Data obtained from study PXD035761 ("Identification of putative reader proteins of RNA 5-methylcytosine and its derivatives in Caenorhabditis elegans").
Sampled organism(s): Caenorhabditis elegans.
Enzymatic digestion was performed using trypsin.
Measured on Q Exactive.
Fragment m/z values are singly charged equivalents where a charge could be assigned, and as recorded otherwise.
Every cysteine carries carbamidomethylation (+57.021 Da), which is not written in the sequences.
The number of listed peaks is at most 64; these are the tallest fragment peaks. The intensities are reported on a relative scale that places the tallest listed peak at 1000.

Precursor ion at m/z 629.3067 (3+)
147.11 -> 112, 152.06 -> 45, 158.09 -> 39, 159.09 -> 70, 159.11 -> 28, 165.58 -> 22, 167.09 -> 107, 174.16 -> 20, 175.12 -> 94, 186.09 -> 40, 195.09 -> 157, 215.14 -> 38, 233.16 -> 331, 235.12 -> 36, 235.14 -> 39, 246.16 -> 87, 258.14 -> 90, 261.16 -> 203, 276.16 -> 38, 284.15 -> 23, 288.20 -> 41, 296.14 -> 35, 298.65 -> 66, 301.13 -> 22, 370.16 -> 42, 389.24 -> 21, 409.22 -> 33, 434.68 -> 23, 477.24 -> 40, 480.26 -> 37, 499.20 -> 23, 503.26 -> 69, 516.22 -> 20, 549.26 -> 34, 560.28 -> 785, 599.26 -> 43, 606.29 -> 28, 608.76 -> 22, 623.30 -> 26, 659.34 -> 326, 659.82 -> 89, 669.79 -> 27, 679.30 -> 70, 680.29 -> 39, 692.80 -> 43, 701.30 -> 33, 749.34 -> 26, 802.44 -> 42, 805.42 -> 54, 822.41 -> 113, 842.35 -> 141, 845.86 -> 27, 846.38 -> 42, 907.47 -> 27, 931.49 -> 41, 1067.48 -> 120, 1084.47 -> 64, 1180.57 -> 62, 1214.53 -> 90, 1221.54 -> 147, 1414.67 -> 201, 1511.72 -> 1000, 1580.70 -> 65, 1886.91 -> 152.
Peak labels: 147.11 is y1+ | 276.16 is y2+ | 389.24 is y3+ | 802.44 is y6+ | 931.49 is y7+ | 195.09 is b2+ | 296.14 is b3+ | 409.22 is b4+ | 480.26 is b5+ | 284.15 is b6++ | 842.35 is b8+ | 1084.47 is b10+ | 1221.54 is b11+ | 692.80 is b12++ | 749.34 is b13++ | 258.14 is y2-H2O+ | 167.09 is a2+ | 623.30 is parent-H2O+++
Putative peptide: HGTLASCDIEHYLLEK (confident, 99%)
Modifications: only the fixed ones | Formula: C82H128N22O27S | Precursor error: -3.0 ppm | Intensity explained: 19% | Bonds covered: 13 of 15 | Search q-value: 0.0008 | Protein match: Myosin-1 (myo-1, P02567) | Residues: 253-268 | Species: Caenorhabditis elegans | Neutral mass: 1884.898 Da | Order not fixed by the main ion series: H1-G2, C7-D8